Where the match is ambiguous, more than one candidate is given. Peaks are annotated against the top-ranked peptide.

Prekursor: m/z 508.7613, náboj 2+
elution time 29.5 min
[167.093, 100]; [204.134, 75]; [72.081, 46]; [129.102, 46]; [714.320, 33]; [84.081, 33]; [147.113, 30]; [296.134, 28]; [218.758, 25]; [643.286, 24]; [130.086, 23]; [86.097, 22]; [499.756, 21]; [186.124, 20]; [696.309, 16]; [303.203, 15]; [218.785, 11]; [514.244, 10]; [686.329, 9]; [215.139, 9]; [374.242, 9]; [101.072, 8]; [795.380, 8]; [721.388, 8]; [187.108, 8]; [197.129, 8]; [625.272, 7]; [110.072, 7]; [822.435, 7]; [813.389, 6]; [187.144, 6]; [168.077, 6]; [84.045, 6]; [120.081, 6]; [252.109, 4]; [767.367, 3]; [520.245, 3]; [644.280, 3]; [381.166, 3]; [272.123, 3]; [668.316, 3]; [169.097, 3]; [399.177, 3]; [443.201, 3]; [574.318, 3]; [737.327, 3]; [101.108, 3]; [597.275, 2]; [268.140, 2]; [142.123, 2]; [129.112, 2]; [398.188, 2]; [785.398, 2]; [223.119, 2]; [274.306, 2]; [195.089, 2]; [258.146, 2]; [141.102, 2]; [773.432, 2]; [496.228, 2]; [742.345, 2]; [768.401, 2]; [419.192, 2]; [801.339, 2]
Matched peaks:
147.113,y1 +K
204.134,y2 +G
303.203,y3 +V
374.242,y4 +A
574.318,y6 +AE
721.388,y7 +F
822.435,y8 +T
195.089,b1 +[+57.0215]-H
296.134,b2 +T
443.201,b3 +F
514.244,b4 +A
643.286,b5 +E
714.320,b6 +A
813.389,b7 +V
129.102,y1-H2O
130.086,y1-NH3
186.124,y2-H2O
187.108,y2-NH3
496.228,b4-H2O
625.272,b5-H2O
696.309,b6-H2O
795.380,b7-H2O
398.188,b7-H2O++
167.093,a1
268.140,a2
686.329,a6
785.398,a7
499.756,parent-H2O++
272.123,internal AEA
419.192,internal FAEA
72.081,Imm-V
84.045,Imm-E-H2O
84.081,Imm-K-NH3
101.108,Imm-K
110.072,Imm-H
120.081,Imm-F
Sequences that fit:
#1 [+57.0215]-HTFAEAVGK 50%
#2 H[+57.0215]TFAEAVGK 40%

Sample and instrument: The sample derives from Drosophila melanogaster. The protease used was trypsin. Acquisition details: instrument Q Exactive HF, fragmentation HCD.